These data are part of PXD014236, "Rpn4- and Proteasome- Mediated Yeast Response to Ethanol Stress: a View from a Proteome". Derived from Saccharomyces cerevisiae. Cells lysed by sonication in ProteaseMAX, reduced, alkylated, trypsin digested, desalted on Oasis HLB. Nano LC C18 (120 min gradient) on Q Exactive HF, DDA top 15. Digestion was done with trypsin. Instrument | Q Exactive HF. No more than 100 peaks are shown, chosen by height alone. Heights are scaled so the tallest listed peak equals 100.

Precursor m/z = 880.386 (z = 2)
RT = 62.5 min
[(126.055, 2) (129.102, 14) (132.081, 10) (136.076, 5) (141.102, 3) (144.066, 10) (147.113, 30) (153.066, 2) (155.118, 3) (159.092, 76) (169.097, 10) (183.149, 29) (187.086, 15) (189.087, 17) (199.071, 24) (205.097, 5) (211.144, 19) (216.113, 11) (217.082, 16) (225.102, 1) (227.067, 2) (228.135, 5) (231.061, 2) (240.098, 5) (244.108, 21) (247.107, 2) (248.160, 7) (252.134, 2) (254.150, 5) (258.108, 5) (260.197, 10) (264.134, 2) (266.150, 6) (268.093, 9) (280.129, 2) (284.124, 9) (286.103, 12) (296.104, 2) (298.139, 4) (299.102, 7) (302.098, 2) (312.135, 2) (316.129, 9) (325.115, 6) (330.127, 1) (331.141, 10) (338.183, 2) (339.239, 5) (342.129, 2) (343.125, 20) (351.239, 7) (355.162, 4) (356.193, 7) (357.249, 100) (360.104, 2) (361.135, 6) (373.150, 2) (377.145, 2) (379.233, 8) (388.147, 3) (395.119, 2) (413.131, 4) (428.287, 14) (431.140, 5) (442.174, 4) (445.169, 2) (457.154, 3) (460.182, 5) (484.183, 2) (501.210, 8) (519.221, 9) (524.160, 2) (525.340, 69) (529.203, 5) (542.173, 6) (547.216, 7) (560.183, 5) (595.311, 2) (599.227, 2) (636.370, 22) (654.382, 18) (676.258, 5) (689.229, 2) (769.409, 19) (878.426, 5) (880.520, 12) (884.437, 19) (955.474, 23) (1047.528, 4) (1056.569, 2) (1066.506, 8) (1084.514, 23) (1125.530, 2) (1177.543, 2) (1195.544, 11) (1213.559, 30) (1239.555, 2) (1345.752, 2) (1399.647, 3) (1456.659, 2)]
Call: DTSGWEEADDEPAPIK, 99%
Calculated mass: 1758.7584 Da | Share of listed intensity explained: 78% | Cleavages seen: 14 of 15 | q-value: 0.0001 | Protein: Coronin-like protein (CRN1, Q06440) | Location: 499-514 | Protein's organism: Saccharomyces cerevisiae | Order taken from the database: D1-T2
Labelled peaks: 147.11 is y1+ | 260.20 is y2+ | 357.25 is y3+ | 428.29 is y4+ | 525.34 is y5+ | 654.38 is y6+ | 769.41 is y7+ | 884.44 is y8+ | 955.47 is y9+ | 1084.51 is y10+ | 1213.56 is y11+ | 1399.65 is y12+ | 1456.66 is y13+ | 217.08 is b2+ | 361.14 is b4+ | 547.22 is b5+ | 676.26 is b6+ | 129.10 is y1-H2O+ | 339.24 is y3-H2O+ | 636.37 is y6-H2O+ | 1066.51 is y10-H2O+ | 1195.54 is y11-H2O+ | 199.07 is b2-H2O+ | 286.10 is b3-H2O+ | 343.13 is b4-H2O+ | 529.20 is b5-H2O+ | 189.09 is a2+ | 519.22 is a5+ | 141.10 is internal PA-CO | 169.10 is internal PA | 183.15 is internal PI-CO | 211.14 is internal PI | 216.11 is internal GW-CO | 231.06 is internal DD | 244.11 is internal GW | 266.15 is internal PAP | 280.13 is internal EPA-H2O | 298.14 is internal EPA | 302.10 is internal ADD | 316.13 is internal WE | 330.13 is internal EEA | 331.14 is internal SGW | 342.13 is internal DEP | 360.10 is internal DDE | 373.15 is internal GWE | 379.23 is internal PAPI | 431.14 is internal EADD | 445.17 is internal WEE | 457.15 is internal DDEP | 460.18 is internal SGWE | 159.09 is immonium W